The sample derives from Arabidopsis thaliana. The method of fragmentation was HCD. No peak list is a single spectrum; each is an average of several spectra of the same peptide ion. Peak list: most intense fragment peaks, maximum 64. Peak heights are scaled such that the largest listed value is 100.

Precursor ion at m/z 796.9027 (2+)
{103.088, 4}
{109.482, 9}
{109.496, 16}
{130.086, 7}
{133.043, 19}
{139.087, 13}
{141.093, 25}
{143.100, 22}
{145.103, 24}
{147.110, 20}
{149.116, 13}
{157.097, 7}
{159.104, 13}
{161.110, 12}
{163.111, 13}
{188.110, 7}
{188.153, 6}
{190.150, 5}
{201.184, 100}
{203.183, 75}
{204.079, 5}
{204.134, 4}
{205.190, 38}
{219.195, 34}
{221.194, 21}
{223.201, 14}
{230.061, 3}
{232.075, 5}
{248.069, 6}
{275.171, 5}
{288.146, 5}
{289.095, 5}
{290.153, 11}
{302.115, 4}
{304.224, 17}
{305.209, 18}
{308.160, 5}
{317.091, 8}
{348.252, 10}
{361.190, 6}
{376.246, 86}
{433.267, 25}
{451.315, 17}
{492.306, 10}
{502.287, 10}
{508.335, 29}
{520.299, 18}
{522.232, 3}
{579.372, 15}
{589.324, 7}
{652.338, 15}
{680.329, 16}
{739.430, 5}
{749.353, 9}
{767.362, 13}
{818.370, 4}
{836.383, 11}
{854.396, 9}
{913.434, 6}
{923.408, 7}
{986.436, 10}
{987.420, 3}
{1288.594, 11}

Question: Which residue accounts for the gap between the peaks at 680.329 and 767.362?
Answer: The difference is 87.033, which corresponds to serine (S), residue mass 87.032.

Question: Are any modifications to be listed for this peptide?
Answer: Yes, this peptide carries an iTRAQ 8-plex tag on the N-terminus, carbamidomethylation on C4, carbamidomethylation on C7 and an iTRAQ 8-plex tag on K10.

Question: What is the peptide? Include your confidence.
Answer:
#1 [iTRAQ8plex]-AGSC[Carbamidomethyl]SSC[Carbamidomethyl]AGK[iTRAQ8plex] (confident)

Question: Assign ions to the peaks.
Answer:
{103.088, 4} unassigned
{109.482, 9} unassigned
{109.496, 16} unassigned
{130.086, 7} unassigned
{133.043, 19} imm C(cam)
{139.087, 13} unassigned
{141.093, 25} unassigned
{143.100, 22} unassigned
{145.103, 24} unassigned
{147.110, 20} unassigned
{149.116, 13} unassigned
{157.097, 7} unassigned
{159.104, 13} unassigned
{161.110, 12} unassigned
{163.111, 13} unassigned
{188.110, 7} unassigned
{188.153, 6} unassigned
{190.150, 5} unassigned
{201.184, 100} unassigned
{203.183, 75} unassigned
{204.079, 5} unassigned
{204.134, 4} unassigned
{205.190, 38} unassigned
{219.195, 34} unassigned
{221.194, 21} unassigned
{223.201, 14} unassigned
{230.061, 3} unassigned
{232.075, 5} unassigned
{248.069, 6} unassigned
{275.171, 5} unassigned
{288.146, 5} unassigned
{289.095, 5} int(C[Carbamidomethyl]AG)
{290.153, 11} unassigned
{302.115, 4} unassigned
{304.224, 17} unassigned
{305.209, 18} tag ion
{308.160, 5} unassigned
{317.091, 8} unassigned
{348.252, 10} a_1+
{361.190, 6} unassigned
{376.246, 86} b_1+
{433.267, 25} b_2+
{451.315, 17} y_1+
{492.306, 10} a_3+
{502.287, 10} b_3-H2O+
{508.335, 29} y_2+
{520.299, 18} b_3+
{522.232, 3} unassigned
{579.372, 15} y_3+
{589.324, 7} unassigned
{652.338, 15} a_4+
{680.329, 16} b_4+
{739.430, 5} unassigned
{749.353, 9} b_5-H2O+
{767.362, 13} b_5+
{818.370, 4} unassigned
{836.383, 11} b_6-H2O+
{854.396, 9} b_6+
{913.434, 6} unassigned
{923.408, 7} unassigned
{986.436, 10} unassigned
{987.420, 3} unassigned
{1288.594, 11} unassigned

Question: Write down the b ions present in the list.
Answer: b1, b2, b3, b4, b5 and b6.